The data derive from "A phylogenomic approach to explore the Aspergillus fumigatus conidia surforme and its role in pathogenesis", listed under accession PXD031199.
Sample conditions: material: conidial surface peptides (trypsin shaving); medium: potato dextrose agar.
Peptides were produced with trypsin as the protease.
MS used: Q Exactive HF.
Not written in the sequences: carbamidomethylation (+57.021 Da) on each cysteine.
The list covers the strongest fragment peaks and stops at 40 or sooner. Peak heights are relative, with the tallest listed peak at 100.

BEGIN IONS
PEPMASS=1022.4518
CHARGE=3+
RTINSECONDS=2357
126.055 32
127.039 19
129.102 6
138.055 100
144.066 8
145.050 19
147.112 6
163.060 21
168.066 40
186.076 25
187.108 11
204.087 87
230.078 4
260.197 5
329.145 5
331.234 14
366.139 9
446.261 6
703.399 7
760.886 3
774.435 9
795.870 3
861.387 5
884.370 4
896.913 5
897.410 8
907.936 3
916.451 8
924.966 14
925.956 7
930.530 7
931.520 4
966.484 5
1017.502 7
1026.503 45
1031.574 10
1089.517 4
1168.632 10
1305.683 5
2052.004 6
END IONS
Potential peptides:
1. DN[Glycan:HexNAc2Hex5]VTNHHTGVAGSLDAIK | fairly high, 90%
PTMs: an N-glycan of composition HexNAc2Hex5 on N2 | Chemical formula: C123H201N27O63 | Calculated monoisotopic mass: 3064.3355 Da | Matched intensity: 72% | Bonds covered: 12 of 17 | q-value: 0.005 | Neutral mass: 3064.334 Da | Residues whose order the peaks leave open: D1-N2, T4-N5, G9-V10, G12-L14
Peaks accounted for: 147.112 is y(1), 260.197 is y(2), 331.234 is y(3), 446.261 is y(4), 703.399 is y(7), 774.435 is y(8), 930.530 is y(10), 1031.574 is y(11), 1168.632 is y(12), 1305.683 is y(13), 230.078 is b(2), 329.145 is b(3), 129.102 is y(1)-H2O, 138.055 is HexNAc fragment, 144.066 is HexNAc fragment, 168.066 is HexNAc-2H2O, 186.076 is HexNAc-H2O, 204.087 is HexNAc, 366.139 is HexHexNAc, 924.966 is Y0²⁺, 1026.503 is Y1²⁺, 2052.004 is Y1